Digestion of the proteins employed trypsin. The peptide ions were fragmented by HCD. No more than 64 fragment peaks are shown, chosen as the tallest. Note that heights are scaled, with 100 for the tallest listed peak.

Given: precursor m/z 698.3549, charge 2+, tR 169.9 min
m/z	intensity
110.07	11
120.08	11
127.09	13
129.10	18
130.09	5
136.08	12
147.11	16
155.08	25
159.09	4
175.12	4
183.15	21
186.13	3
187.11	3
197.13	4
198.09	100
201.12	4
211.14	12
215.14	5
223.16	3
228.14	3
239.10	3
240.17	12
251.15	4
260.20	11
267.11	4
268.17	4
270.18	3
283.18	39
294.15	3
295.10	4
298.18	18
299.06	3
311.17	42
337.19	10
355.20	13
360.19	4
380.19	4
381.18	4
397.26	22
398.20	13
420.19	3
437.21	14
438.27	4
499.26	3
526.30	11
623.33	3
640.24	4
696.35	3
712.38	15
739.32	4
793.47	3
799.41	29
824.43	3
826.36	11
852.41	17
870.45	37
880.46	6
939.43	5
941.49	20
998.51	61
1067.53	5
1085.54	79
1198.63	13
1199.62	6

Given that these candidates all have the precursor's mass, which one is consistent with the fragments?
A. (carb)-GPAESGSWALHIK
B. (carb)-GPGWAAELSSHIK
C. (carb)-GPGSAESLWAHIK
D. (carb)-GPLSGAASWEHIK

D, that is, (carb)-GPLSGAASWEHIK. The b and y ion matches total 5 for A, 5 for B, 5 for C and 14 for D.

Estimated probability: 99%
Fragment matches:
- 110.07: immonium H
- 129.10: y1-H2O
- 130.09: y1-NH3
- 147.11: y1
- 159.09: immonium W
- 183.15: internal PL-CO
- 198.09: b2
- 201.12: internal LS
- 211.14: internal PL
- 223.16: internal HI-CO
- 251.15: internal HI
- 260.20: y2
- 267.11: internal EH
- 283.18: a3
- 298.18: internal PLS
- 311.17: b3
- 355.20: internal PLSG
- 380.19: b4-H2O
- 397.26: y3
- 398.20: b4
- 437.21: b5-H2O
- 526.30: y4
- 712.38: y5
- 799.41: y6
- 852.41: b9-H2O
- 870.45: y7
- 941.49: y8
- 998.51: y9
- 1067.53: y10-H2O
- 1085.54: y10
- 1198.63: y11